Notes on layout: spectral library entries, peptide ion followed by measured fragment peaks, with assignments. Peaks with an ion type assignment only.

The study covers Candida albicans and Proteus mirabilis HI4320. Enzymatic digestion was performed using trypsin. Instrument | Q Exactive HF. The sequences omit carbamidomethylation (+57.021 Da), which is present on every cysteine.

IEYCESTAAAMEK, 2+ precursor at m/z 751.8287
129.102 / 26% (y1-H2O)
130.086 / 17% (y1-NH3)
133.043 / 26% (Imm-C(cam))
136.076 / 100% (Imm-Y)
147.113 / 24% (y1)
214.116 / 8% (int AAA)
215.140 / 57% (a2)
243.134 / 63% (b2)
258.145 / 19% (y2-H2O)
276.155 / 13% (y2)
331.159 / 7% (int STAA)
406.198 / 10% (b3)
407.195 / 23% (y3)
453.143 / 8% (int EYC)
478.234 / 29% (y4)
549.271 / 16% (y5)
620.310 / 10% (y6)
721.354 / 12% (y7)
808.387 / 23% (y8)
919.411 / 8% (y9-H2O)
937.428 / 16% (y9)
1097.454 / 11% (y10)
Certainty: 0.99

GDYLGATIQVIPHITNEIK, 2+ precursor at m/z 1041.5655
129.103 / 6% (y1-H2O)
130.087 / 5% (y1-NH3)
136.076 / 100% (Imm-Y)
147.113 / 5% (y1)
171.113 / 4% (int LG)
173.092 / 3% (int AT)
200.138 / 4% (int QV-CO)
207.124 / 4% (int PH-CO)
212.103 / 6% (int GAT-H2O)
228.136 / 6% (int QV)
230.114 / 7% (int GAT)
235.119 / 26% (int PH)
242.149 / 9% (int IQ)
249.160 / 8% (int YL-CO)
251.150 / 4% (int HI)
260.197 / 7% (y2)
277.155 / 7% (int YL)
308.124 / 3% (a3)
325.187 / 9% (int TIQ-H2O)
334.176 / 7% (int YLG)
336.119 / 30% (b3)
341.219 / 7% (int IQV)
343.199 / 11% (int TIQ)
345.143 / 7% (int TNE)
348.203 / 10% (int IPH)
438.272 / 4% (int QVIP)
442.267 / 6% (int TIQV)
449.203 / 5% (b4)
458.226 / 5% (int ITNE)
503.283 / 8% (y4)
506.226 / 4% (b5)
549.268 / 5% (a6)
563.298 / 6% (int PHITN)
577.263 / 4% (b6)
604.329 / 26% (y5)
660.300 / 11% (b7-H2O)
678.308 / 7% (b7)
692.333 / 21% (int PHITNE)
717.415 / 14% (y6)
773.380 / 7% (b8-H2O)
854.472 / 9% (y7)
933.510 / 5% (y8-H2O)
934.499 / 8% (y8-NH3)
951.525 / 82% (y8)
1064.615 / 14% (y9)
1163.684 / 9% (y10)
1274.699 / 9% (y11-NH3)
1291.731 / 5% (y11)
1505.871 / 4% (y13)
Certainty: 0.99

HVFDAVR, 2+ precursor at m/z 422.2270
120.081 / 32% (Imm-F)
143.118 / 8% (int AV-CO)
158.092 / 14% (y1-NH3)
159.077 / 2% (int DA-CO)
171.113 / 7% (int AV)
175.119 / 50% (y1)
187.072 / 3% (int DA)
209.140 / 100% (a2)
237.135 / 24% (b2)
257.162 / 11% (y2-NH3)
263.103 / 15% (int FD)
274.189 / 3% (y2)
286.140 / 3% (int DAV)
328.199 / 8% (y3-NH3)
334.140 / 18% (int FDA)
345.224 / 59% (y3)
362.171 / 9% (int VFD)
366.191 / 4% (b3-H2O)
433.207 / 7% (int VFDA)
443.226 / 3% (y4-NH3)
460.252 / 8% (y4)
590.294 / 4% (y5-NH3)
607.320 / 52% (y5)
706.389 / 27% (y6)
Certainty: 0.99